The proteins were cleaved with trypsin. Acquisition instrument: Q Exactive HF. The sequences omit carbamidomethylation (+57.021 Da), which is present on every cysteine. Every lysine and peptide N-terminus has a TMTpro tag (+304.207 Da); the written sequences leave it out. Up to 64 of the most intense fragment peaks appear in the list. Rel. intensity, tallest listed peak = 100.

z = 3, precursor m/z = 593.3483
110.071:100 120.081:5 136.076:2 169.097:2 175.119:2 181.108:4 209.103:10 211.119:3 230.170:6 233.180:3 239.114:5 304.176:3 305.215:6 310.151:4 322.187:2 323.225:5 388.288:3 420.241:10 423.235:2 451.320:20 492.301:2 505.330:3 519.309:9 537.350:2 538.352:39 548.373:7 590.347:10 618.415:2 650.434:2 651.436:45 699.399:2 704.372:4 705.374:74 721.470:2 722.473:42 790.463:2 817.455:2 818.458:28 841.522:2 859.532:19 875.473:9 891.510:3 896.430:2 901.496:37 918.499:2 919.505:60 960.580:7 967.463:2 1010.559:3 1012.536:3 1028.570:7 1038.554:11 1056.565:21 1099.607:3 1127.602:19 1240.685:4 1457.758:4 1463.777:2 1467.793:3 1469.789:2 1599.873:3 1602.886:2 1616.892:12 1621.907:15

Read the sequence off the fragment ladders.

The 3+ precursor ion, m/z 593.3483, has neutral mass 1777.023 Da.

y-ion series, C-terminus onward, starting at 19.018 (water plus a proton):
y1 451.320: +432.302 = K(+304.21)
y2 538.352: +87.032 = S
y3 651.436: +113.084 = L/I
y4 722.473: +71.037 = A
y5 859.532: +137.059 = H
y6 960.580: +101.048 = T
Subtracting the last y ion from MH+: 817.45 = an unresolved gap

For the b series, read from the N-terminus and start from a proton (1.007):
b1 420.241: +419.234 = D with the terminal +304.21
b2 519.309: +99.068 = V
b3 590.347: +71.038 = A
b4 705.374: +115.027 = D
b5 818.458: +113.084 = L/I
b6 919.505: +101.047 = T
b7 1056.565: +137.060 = H
b8 1127.602: +71.037 = A
b9 1240.685: +113.083 = L/I
From the last b ion to the whole peptide (MH+, less water): 519.33 = a gap that could be K(+304.21) + S

Peptide match DVADITHALSK; calc. mass 1777.023 Da. Caveat: nothing in these steps tells L from I.

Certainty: near certain, 99%
Interpreted peaks: y1 (451.320); y2 (538.352); y3 (651.436); y4 (722.473); y5 (859.532); y6 (960.580); b1 (420.241); b2 (519.309); b3 (590.347); b4 (705.374); b5 (818.458); b6 (919.505); b7 (1056.565); b8 (1127.602); b9 (1240.685); y5-18 (841.522); b6-18 (901.496); b7-18 (1038.554); a5 (790.463); a6 (891.510); a7 (1028.570); a8 (1099.607); int. HA-28 (181.108); int. HA (209.103); int. TH-28 (211.119); int. TH (239.114); int. THA (310.151); int. HAL (322.187); int. ITHA (423.235); imm(H) (110.071); intact tag (305.215)